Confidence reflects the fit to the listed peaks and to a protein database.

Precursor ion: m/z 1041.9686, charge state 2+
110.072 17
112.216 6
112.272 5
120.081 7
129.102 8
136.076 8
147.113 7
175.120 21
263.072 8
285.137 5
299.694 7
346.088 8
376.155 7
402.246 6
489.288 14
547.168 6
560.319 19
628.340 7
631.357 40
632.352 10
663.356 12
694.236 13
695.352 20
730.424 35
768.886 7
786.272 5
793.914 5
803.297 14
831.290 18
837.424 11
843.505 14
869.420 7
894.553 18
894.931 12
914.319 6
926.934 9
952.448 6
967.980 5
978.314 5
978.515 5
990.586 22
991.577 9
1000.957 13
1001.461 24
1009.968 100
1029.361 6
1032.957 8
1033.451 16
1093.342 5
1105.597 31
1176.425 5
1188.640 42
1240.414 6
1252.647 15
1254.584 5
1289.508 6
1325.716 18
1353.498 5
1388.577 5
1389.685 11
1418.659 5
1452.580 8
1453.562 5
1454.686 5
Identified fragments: 175.120: y1 +R; 402.246: y3 +NL; 489.288: y4 +S; 560.319: y5 +A; 631.357: y6 +A; 730.424: y7 +V; 843.505: y8 +I; 990.586: y9 +F; 1105.597: y10 +D; 1252.647: y11 +M(+15.99); 1389.685: y12 +H; 695.352: y12++; 768.886: y13++ +F; 869.420: y15++ +SN; 926.934: y16++ +D; 346.088: b3 +DDD; 547.168: b5 +SN; 694.236: b6 +F; 831.290: b7 +H; 978.314: b8 +M(+15.99); 1093.342: b9 +D; 1240.414: b10 +F; 1353.498: b11 +I; 1452.580: b12 +V; 1188.640: y11-CH4SO; 663.356: y12-CH4SO++; 837.424: y15-CH4SO++; 894.931: y16-CH4SO++; 1029.361: b9-CH4SO; 1176.425: b10-CH4SO; 1289.508: b11-CH4SO; 1388.577: b12-CH4SO; 803.297: a7; 1009.968: parent-CH4SO++; 1032.957: parent-H2O++; 1033.451: parent-NH3++; 263.072: M(+15.99)D internal; 285.137: FH internal; 110.072: immonium H; 120.081: immonium F
Call: DDDSNFHM(+15.99)DFIVAASNLR - 99%
Formula: C88H131N25O32S | Mass error: +5.5 ppm | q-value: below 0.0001 | Source protein: Ubiquitin-like modifier-activating enzyme 1 (UBA1, P22314) | Location: 852-869 | Order taken from the database: S4-N5, N16-L17

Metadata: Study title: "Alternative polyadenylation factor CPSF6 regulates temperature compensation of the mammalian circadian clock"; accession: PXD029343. The material is from Homo sapiens. The protease here was trypsin. Fragment spectra were generated by HCD and measured on Q Exactive HF.